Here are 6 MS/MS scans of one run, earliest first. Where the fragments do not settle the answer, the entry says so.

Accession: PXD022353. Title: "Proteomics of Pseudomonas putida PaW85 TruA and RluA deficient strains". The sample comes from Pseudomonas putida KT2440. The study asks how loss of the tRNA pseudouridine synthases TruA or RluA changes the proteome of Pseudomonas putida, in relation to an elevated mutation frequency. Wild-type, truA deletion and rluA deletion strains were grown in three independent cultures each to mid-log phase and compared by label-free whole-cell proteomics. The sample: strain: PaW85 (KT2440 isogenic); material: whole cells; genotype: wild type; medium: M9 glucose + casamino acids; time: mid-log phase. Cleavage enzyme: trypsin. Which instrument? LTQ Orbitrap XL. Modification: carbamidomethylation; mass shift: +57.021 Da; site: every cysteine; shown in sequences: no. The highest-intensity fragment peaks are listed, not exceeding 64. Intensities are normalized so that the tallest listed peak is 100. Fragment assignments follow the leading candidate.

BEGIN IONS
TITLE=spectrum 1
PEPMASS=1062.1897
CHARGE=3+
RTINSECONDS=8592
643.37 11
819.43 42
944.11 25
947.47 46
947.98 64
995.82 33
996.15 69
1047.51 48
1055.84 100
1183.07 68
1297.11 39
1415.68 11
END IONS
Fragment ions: 643.37 y10²⁺, 947.47 y15²⁺, 1183.07 y19²⁺, 1297.11 y21²⁺, 995.82 y25³⁺, 819.43 b8, 1055.84 precursor-H2O³⁺, 947.98 y15²⁺+i, 996.15 y25³⁺+i
Interpretation: TPGVHVIDCPVDYSENDRILNSELRER isolated at M+1
Estimated probability: 60%
Next best: none found

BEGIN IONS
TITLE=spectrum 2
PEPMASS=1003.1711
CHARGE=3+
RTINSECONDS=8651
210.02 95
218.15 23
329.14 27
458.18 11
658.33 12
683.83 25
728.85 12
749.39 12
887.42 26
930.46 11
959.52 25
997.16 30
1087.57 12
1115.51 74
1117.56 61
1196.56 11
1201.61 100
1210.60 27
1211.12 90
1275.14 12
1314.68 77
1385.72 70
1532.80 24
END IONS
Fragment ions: 218.15 y2, 959.52 y8, 1087.57 y9, 1211.12 y22²⁺, 1275.14 y23²⁺, 329.14 b3, 458.18 b4, 887.42 b8, 1115.51 b10, 658.33 b12²⁺, 1196.56 b11-H2O, 728.85 b14-NH3²⁺, 997.16 precursor-NH3³⁺
Interpretation: AEQEKSVDVEVTSAFALDQEQQDKLAK isolated at M+1
Estimated probability: 90%
Next best: none found
Protein's organism: Pseudomonas putida

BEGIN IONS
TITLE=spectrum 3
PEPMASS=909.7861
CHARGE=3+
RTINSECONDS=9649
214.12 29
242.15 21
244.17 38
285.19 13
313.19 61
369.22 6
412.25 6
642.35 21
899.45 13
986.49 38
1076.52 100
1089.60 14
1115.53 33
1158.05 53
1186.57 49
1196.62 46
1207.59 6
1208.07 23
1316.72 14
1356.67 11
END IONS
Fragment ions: 1158.05 y21²⁺, 1207.59 y22²⁺, 214.12 b3, 313.19 b4, 412.25 b5, 1076.52 b21²⁺, 285.19 a4, 242.15 int QI
Interpretation: GGVVVYPTDSAYALGCQIGDKSAIER isolated at M+1
Estimated probability: 60%
Next best: none found

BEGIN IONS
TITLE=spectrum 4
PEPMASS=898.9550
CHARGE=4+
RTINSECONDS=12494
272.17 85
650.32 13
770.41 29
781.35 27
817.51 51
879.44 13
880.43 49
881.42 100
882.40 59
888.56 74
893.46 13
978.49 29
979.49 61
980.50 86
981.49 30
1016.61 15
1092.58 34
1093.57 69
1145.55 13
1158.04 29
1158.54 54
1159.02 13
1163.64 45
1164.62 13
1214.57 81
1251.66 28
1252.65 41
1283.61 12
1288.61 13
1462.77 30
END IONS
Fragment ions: 817.51 y8, 888.56 y9, 1016.61 y10, 1283.61 b13, 1158.04 b22²⁺, 1214.57 b23²⁺, 1158.54 b22²⁺+i
Interpretation: SAAGIIFGHQGEDPFGRLEDGCLFQASGLVSVKK isolated at M+2
Estimated probability: 60%
Next best: none found

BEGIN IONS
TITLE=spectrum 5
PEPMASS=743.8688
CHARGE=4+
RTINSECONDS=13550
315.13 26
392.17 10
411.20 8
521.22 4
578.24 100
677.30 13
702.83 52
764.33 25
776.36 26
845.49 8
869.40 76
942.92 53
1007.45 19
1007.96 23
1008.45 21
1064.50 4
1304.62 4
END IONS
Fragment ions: 702.83 y11²⁺, 776.36 y12²⁺, 869.40 y14²⁺, 942.92 y15²⁺, 1007.45 y16²⁺
Interpretation: LFKEVLDLEFGEFPHMTFEEAMRR isolated at M+1
Estimated probability: 90%
Next best: none found
Protein's organism: Pseudomonas putida

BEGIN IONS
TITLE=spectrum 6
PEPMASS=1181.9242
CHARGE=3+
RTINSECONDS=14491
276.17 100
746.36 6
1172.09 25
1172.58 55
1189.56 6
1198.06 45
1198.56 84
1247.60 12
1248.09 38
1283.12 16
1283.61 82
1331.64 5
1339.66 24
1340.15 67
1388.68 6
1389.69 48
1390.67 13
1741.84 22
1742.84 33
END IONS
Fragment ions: 276.17 y2, 1331.64 y11, 1388.68 y12, 1198.56 y22²⁺, 1248.09 y23²⁺, 1283.61 y24²⁺, 1340.15 y25²⁺, 1389.69 y26²⁺, 746.36 b7-H2O
Interpretation: TLGYDTLVIAVGSNTN(+0.98)DFGTLGAAQHCLFLDTR isolated at M+2
Estimated probability: 30%
Next best: TLGYDTLVIAVGSNTNDFGTLGAAQHCLFLDTR isolated at M+3 (30%); TLGYDTLVIAVGSN(+0.98)TNDFGTLGAAQHCLFLDTR isolated at M+2 (30%)
Protein's organism: Pseudomonas putida